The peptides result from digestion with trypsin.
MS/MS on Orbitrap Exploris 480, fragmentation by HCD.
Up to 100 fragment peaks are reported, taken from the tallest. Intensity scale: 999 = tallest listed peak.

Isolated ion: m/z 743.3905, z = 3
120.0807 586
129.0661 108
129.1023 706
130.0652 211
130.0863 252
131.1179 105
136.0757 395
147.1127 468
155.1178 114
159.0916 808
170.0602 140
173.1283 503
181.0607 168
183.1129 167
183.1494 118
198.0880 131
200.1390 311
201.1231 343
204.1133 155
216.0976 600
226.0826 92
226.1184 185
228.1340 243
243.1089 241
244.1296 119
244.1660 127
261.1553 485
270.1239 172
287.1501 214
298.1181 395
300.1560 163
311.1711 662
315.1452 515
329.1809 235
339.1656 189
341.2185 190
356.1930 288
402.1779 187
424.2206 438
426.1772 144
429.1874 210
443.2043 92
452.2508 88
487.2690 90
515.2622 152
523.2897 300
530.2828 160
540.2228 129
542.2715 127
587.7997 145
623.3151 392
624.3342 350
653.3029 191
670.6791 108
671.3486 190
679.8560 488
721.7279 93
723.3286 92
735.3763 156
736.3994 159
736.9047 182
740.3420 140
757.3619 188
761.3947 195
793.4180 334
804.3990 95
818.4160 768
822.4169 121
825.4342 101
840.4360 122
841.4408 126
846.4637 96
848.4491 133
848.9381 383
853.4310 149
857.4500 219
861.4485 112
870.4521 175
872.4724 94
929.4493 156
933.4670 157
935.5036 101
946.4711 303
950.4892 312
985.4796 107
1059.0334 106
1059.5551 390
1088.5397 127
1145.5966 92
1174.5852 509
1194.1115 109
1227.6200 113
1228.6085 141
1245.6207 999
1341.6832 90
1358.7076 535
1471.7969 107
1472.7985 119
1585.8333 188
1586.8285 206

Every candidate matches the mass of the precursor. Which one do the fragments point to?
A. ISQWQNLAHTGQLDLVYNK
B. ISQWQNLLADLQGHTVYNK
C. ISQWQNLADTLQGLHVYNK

The answer is B, ISQWQNLLADLQGHTVYNK. How many b and y ions does each candidate match? 18 for A, 28 for B and 18 for C.

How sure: secure, 99%
Interpreted peaks:
129.1023,y1-H2O
130.0863,y1-NH3
136.0757,imm Y
147.1127,y1
159.0916,imm W
173.1283,a2
183.1129,b2-H2O
198.0880,int(SQ-H2O)
200.1390,int(NL-CO)
201.1231,b2
216.0976,int(SQ)
228.1340,int(NL)
243.1089,int(QN)
244.1296,y2-NH3
261.1553,y2
287.1501,int(QW-CO)
300.1560,int(LAD)
311.1711,b3-H2O
315.1452,int(QW)
329.1809,b3
341.2185,int(NLL)
356.1930,int(QNL)
402.1779,int(SQW)
424.2206,y3
429.1874,int(WQN)
443.2043,int(QWQ)
487.2690,a4
515.2622,b4
523.2897,y4
530.2828,y9++
542.2715,int(WQNL)
587.7997,y10++
623.3151,y11++
624.3342,y5
671.3486,y12-NH3++
679.8560,y12++
736.3994,y13++
736.9047,y13++ isotope
740.3420,b6-NH3
757.3619,b6
761.3947,y6
793.4180,y14++
818.4160,y7
848.4491,y15-H2O++
848.9381,y15-NH3++
853.4310,b15++
857.4500,y15++
870.4521,b7
929.4493,y8-NH3
946.4711,y8
950.4892,y16++
1059.5551,y9
1174.5852,y10
1227.6200,y11-H2O
1245.6207,y11
1341.6832,y12-NH3
1358.7076,y12
1471.7969,y13
1472.7985,y13 isotope
1585.8333,y14
1586.8285,y14 isotope